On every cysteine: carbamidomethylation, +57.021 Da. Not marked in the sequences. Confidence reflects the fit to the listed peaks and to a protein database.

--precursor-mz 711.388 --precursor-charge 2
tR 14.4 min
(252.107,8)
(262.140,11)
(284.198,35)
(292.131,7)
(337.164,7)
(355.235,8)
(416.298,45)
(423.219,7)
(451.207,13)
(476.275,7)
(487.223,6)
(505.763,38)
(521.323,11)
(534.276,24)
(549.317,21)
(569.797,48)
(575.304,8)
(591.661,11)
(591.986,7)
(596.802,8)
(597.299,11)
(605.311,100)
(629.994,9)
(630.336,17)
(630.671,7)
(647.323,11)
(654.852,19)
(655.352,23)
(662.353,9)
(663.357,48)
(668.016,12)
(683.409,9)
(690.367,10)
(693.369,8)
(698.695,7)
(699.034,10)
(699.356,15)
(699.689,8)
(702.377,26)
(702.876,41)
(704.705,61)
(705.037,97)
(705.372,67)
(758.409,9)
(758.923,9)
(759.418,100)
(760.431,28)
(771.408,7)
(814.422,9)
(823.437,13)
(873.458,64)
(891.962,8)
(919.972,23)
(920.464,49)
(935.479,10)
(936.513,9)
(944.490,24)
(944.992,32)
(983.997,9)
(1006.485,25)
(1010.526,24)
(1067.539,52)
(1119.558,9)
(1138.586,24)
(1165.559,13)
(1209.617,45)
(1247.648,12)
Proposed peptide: LVAAGHNPMDIKR
How sure: 99%
PTMs: none | Calculated mass: 1420.7609 Da | Explained intensity: 57% | Backbone bonds with an ion: 11 of 12 | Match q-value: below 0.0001 | From protein: Chaperonin GroEL 2 (groEL2, Q1D2S1) | Organism: Myxococcus xanthus | Precursor neutral mass: 1420.761 Da | Order taken from the database: M9-D10
Fragment matches: int HN at 252.107, b3 at 284.198, int AAGH at 337.164, b4 at 355.235, y3 at 416.298, y8 2+ at 505.763, a6 at 521.323, y9 2+ at 534.276, b6 at 549.317, y10 2+ at 569.797, y11-NH3 2+ at 596.802, y11-NH3 2+ 13C at 597.299, y11 2+ at 605.311, y12 2+ at 654.852, y12 2+ 13C at 655.352, y5 at 662.353, b7 at 663.357, precursor-H2O 2+ at 702.377, precursor-NH3 2+ at 702.876, y6 at 759.418, y7 at 873.458, b10 at 1006.485, y8 at 1010.526, y9 at 1067.539, b11 at 1119.558, y10 at 1138.586, y11 at 1209.617, b12 at 1247.648

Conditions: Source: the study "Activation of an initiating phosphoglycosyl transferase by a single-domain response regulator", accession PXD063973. Organism: Myxococcus xanthus DK 1622. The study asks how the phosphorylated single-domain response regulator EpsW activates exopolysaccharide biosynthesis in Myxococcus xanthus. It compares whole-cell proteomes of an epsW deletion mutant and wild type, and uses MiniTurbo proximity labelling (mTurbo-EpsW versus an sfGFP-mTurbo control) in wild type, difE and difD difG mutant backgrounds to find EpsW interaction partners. Experimental condition: strain: DK1622 background; material: cells. The enzyme used for digestion was trypsin. Acquisition details: instrument Orbitrap Exploris 480, fragmentation HCD.